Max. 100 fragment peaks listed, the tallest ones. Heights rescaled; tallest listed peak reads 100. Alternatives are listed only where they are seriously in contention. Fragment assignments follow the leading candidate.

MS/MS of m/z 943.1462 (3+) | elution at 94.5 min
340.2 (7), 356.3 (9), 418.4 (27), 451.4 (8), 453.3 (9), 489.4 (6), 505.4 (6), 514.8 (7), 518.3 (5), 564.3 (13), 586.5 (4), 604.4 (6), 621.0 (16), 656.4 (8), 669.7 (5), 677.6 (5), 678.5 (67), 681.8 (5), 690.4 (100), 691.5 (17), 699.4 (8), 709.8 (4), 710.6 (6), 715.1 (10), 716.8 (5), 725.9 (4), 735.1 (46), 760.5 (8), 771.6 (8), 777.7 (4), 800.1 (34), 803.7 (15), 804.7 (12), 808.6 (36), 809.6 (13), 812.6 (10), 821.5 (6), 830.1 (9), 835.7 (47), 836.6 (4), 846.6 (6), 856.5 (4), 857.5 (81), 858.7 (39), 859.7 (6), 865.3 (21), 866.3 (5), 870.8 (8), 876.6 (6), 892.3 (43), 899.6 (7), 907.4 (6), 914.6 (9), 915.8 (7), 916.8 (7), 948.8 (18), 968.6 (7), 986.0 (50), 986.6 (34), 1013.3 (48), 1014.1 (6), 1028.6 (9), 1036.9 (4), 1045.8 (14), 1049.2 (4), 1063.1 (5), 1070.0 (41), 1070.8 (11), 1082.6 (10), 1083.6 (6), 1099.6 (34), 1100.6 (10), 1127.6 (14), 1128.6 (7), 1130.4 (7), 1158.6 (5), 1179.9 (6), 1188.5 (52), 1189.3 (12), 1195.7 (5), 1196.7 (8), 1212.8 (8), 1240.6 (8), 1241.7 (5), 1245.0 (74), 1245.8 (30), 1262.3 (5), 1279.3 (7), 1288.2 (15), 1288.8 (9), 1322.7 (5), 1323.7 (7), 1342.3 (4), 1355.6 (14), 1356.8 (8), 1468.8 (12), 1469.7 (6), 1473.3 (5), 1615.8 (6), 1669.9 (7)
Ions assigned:
* 340.2 = y3+ +SSF
* 453.3 = y4+ +L
* 760.5 = y7+ +HAV
* 857.5 = y8+ +P
* 1099.6 = y10+ +NQ
* 1212.8 = y11+ +L
* 418.4 = b1+ +(+304.21)-I
* 505.4 = b2+ +S
* 899.6 = b5+ +SC(+57.02)M(+15.99)
* 1028.6 = b6+ +E
* 1127.6 = b7+ +V
* 1240.6 = b8+ +L
* 621.0 = b8++
* 1355.6 = b9+ +D
* 678.5 = b9++
* 1468.8 = b10+ +L
* 735.1 = b10++
* 1615.8 = b11+ +F
* 808.6 = b11++
* 865.3 = b12++ +L
* 986.0 = b14++ +NQ
* 1188.5 = b18++
* 1245.0 = b19++ +L
* 1288.2 = b20++ +S
* 968.6 = y9-NH3+
* 1082.6 = y10-NH3+
* 1195.7 = y11-NH3+
* 1322.7 = b21-H2O++
* 564.3 = a3+ or b7++
* 858.7 = y8+ M+1
* 1083.6 = y10-NH3+ M+1
* 1100.6 = y10+ M+1
* 1128.6 = b7+ M+1
* 1241.7 = b8+ M+1
* 1469.7 = b10+ M+1
Candidates:
- (+304.21)-ISSC(+57.02)M(+15.99)EVLDLFLNQPHAVLSSF (prob. 0.99)
Monoisotopic mass: 2826.4239 Da; Backbone bonds with an ion: 15 of 21; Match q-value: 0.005; Observed mass: 2826.417 Da

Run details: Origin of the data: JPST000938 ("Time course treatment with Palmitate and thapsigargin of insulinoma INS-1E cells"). Source organism: Rattus rattus. Conditions of this sample: material: INS-1E insulinoma cells; strain: INS-1E. Proteolytic enzyme: trypsin. Instrument: LTQ Orbitrap Velos; fragmentation: CID. Fragment m/z values are accurate only to about 0.5.